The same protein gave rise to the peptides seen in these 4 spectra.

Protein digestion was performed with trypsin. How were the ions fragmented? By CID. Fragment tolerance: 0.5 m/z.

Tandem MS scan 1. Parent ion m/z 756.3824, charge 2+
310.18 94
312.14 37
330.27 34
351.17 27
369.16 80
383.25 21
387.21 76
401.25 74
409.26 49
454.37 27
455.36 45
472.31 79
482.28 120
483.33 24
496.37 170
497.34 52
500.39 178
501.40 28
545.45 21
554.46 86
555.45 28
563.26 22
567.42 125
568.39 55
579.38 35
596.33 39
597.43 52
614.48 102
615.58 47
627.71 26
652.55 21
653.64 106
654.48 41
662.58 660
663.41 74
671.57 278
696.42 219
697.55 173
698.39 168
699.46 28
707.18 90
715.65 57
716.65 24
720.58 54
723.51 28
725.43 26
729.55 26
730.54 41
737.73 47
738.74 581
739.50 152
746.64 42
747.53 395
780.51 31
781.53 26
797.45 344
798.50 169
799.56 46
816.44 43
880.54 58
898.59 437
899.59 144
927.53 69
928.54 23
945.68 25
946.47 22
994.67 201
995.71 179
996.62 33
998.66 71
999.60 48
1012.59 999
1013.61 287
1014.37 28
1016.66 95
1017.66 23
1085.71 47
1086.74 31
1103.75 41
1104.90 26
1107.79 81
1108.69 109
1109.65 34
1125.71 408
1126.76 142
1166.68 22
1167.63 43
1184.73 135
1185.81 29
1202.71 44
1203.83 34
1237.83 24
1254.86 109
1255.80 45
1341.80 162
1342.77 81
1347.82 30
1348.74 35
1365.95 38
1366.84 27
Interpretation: VASELNTTEASVYK, 99%
Annotated peaks:
  310.18 y2
  369.16 b4-18
  387.21 b4
  409.26 y3
  472.31 a5
  482.28 b5-18
  483.33 b5-18 13C
  496.37 y4
  497.34 y4 13C
  500.39 b5
  501.40 b5 13C
  554.46 y10-18^2
  567.42 y5
  568.39 y5 13C
  596.33 b6-18
  597.43 b6-17
  614.48 b6
  615.58 b6 13C
  662.58 y12-18^2
  671.57 y12^2
  696.42 y6
  707.18 y13^2
  747.53 prec-18^2
  780.51 y7-17
  797.45 y7
  816.44 b8
  880.54 y8-18
  898.59 y8
  899.59 y8 13C
  927.53 b9-18
  945.68 b9
  994.67 y9-18
  998.66 b10-18
  1012.59 y9
  1013.61 y9 13C
  1016.66 b10
  1017.66 b10 13C
  1085.71 b11-18
  1103.75 b11
  1104.90 b11 13C
  1108.69 y10-17
  1109.65 y10-17 13C
  1125.71 y10
  1126.76 y10 13C
  1184.73 b12-18
  1202.71 b12
  1203.83 b12 13C
  1254.86 y11
  1255.80 y11 13C
  1341.80 y12
  1342.77 y12 13C
  1347.82 b13-18
  1348.74 b13-17

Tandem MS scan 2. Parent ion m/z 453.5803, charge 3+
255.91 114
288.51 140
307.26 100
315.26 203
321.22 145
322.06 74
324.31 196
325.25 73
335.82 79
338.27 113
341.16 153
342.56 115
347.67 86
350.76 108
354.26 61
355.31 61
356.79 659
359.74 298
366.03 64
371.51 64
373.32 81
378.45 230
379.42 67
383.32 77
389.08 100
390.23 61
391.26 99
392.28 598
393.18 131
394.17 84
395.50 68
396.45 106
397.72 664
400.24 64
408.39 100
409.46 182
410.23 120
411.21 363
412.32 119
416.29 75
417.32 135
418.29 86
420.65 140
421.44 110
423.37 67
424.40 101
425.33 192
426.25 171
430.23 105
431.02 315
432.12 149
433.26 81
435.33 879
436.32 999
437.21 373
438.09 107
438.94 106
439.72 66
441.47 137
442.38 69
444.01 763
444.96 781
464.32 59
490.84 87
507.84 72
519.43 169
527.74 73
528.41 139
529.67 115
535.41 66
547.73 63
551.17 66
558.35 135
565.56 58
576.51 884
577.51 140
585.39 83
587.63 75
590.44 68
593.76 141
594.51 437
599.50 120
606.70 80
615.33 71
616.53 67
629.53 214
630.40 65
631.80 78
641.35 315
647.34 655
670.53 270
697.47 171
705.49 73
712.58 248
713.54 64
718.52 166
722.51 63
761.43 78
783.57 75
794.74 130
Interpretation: IREEIAAGSAVDK, 99%
Annotated peaks:
  324.31 y7^2
  356.79 b6^2
  359.74 y8^2
  392.28 b7^2
  519.43 y5
  528.41 b4
  576.51 y6
  577.51 y6 13C
  641.35 b5
  647.34 y7
  712.58 b6
  713.54 b6 13C
  718.52 y8
  783.57 b7

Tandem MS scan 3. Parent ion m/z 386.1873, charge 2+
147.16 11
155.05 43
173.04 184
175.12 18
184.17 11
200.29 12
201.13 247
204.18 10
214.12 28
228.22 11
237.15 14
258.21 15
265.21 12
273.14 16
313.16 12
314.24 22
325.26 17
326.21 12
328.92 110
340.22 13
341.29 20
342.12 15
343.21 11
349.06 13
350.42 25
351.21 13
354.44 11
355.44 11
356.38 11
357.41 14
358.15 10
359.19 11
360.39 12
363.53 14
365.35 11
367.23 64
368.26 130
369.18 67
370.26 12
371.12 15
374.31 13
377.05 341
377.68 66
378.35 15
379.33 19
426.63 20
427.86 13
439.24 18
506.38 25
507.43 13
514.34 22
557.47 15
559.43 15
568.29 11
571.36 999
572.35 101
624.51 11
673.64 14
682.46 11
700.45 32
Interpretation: AEGFYGK, 99%
Annotated peaks:
  173.04 a2
  201.13 b2
  367.23 y3
  377.05 prec-18^2
  514.34 y4
  571.36 y5
  572.35 y5 13C
  700.45 y6

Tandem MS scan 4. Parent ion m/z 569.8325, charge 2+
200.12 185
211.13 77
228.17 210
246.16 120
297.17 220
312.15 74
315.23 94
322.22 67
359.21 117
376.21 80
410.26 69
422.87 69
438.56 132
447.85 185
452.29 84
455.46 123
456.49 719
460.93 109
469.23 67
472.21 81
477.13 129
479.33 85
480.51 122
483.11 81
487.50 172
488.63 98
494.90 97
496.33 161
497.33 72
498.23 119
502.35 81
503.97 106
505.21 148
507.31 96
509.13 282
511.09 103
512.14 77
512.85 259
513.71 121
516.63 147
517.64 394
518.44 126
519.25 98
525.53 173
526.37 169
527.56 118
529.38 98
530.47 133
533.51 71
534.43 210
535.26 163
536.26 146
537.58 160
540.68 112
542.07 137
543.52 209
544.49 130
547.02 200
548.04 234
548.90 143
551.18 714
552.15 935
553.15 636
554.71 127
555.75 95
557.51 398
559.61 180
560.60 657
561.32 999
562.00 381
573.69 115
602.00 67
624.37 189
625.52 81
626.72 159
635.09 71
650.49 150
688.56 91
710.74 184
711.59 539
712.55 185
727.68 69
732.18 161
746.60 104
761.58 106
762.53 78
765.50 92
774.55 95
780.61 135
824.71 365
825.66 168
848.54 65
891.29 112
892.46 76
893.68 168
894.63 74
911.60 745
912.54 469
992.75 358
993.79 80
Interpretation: NLSISHQIVK, 99%
Annotated peaks:
  200.12 a2
  211.13 b2-17
  228.17 b2
  246.16 y2
  297.17 b3-18
  315.23 b3
  359.21 y3
  410.26 b4-18
  456.49 y8^2
  487.50 y4
  561.32 prec-18^2
  624.37 y5
  625.52 y5 13C
  711.59 y6
  712.55 y6 13C
  780.61 b7
  824.71 y7
  825.66 y7 13C
  893.68 b8
  911.60 y8
  912.54 y8 13C
  992.75 b9
  993.79 b9 13C

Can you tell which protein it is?
Multifunctional fusion protein (secD, A0A1M6EX27, Butyrivibrio fibrisolvens).

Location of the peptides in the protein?
VASELNTTEASVYK (79-92), IREEIAAGSAVDK (357-369), AEGFYGK (440-446), NLSISHQIVK (536-545).

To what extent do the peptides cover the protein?
Sequence coverage: 44/758 residues, 6%.